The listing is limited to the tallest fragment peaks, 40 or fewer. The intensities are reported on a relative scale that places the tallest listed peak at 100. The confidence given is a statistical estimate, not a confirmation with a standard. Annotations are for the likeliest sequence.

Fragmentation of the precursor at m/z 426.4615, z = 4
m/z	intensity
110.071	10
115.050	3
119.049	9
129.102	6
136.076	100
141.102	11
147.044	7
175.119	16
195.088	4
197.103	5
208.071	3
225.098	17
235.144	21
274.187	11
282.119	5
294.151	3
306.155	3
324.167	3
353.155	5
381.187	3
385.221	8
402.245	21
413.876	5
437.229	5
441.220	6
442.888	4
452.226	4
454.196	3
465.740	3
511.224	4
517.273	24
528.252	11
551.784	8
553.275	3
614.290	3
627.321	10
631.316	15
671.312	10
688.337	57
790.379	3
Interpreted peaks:
| m/z | ion |
|---|---|
| 175.12 | y1 +R |
| 274.19 | y2 +V |
| 402.25 | y3 +Q |
| 517.27 | y4 +D |
| 631.32 | y5 +N |
| 688.34 | y6 +G |
| 465.74 | y7(2+) +K[GG] |
| 385.22 | y3-NH3 |
| 614.29 | y5-NH3 |
| 671.31 | y6-NH3 |
| 528.25 | b10-NH3(2+) |
| 235.14 | a2 |
| 195.09 | internal-HG |
| 197.10 | internal-SH-CO |
| 225.10 | internal-SH |
| 282.12 | internal-SHG |
| 306.16 | internal-VSH-H2O |
| 324.17 | internal-VSH |
| 353.16 | internal-SHGA |
| 381.19 | internal-VSHG |
| 110.07 | imm(H) |
| 136.08 | imm(Y) |
Best candidate: YVSHGATGK[GG]GNDQVR
Certainty: confident
Modifications: a diglycine remnant of ubiquitin on K9; Formula: C70H111N25O25; Theoretical neutral mass: 1701.8183 Da; Explained intensity: 79%; Backbone bonds with an ion: 7 of 14; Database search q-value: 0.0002; Source protein: Argininosuccinate synthase (Ass1, P16460); Taxon: Mus musculus; Residues the ladder does not order: Y1-G8

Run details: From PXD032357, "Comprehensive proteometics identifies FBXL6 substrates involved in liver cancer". In terms of species, the sample is from Mus musculus. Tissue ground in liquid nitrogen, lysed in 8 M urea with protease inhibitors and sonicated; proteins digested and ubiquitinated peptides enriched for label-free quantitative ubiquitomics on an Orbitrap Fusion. Experimental condition: material: liver tissue; health: tumour-adjacent tissue. Enzyme used for proteolysis: trypsin. Run on Orbitrap Fusion, fragmented with HCD.